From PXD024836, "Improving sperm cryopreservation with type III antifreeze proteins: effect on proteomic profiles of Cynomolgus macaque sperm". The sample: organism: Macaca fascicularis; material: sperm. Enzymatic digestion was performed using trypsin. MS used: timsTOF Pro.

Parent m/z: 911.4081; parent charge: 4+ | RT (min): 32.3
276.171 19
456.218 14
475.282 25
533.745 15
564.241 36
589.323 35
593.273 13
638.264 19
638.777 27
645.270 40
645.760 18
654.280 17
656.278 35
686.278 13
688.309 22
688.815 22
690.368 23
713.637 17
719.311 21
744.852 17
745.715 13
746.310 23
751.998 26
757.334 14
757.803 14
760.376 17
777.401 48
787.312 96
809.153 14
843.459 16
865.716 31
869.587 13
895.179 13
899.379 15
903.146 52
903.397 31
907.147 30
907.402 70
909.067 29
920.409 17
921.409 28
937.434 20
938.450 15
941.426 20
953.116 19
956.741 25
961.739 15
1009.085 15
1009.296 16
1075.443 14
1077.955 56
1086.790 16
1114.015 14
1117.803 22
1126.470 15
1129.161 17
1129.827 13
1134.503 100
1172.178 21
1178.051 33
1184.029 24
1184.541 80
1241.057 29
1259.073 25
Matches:
1. C(cam)IHSSAMPQNYQDSLGHEVIVNN(-nh3)QC(cam)STNSLQK (20%)
2. C(cam)IHSSAMPQNYQDSLGHEVIVNNQ(-nh3)C(cam)STNSLQK (15%)
3. C(cam)IHSSAMPQNYQDSLGHEVIVN(-nh3)NQC(cam)STNSLQK (5%)
4. anything else (60%)
Measured neutral mass: 3641.603 Da
Fragment matches for the first candidate:
1134.503,b20++
787.312,b7
907.402,prec-NH3++++ iso1
1077.955,b19++
777.401,y7
645.270,b11++
656.278,b6
589.323,y5
907.147,prec-NH3++++
1241.057,b22++
638.777,y11++
1259.073,y22++
475.282,y4
1184.029,b21++
690.368,y6
688.815,y12++ iso1
688.309,y12++
937.434,y8
638.264,b6-H2O
920.409,y8-NH3
744.852,y13++
760.376,y7-NH3
1126.470,b10
757.803,b13-H2O++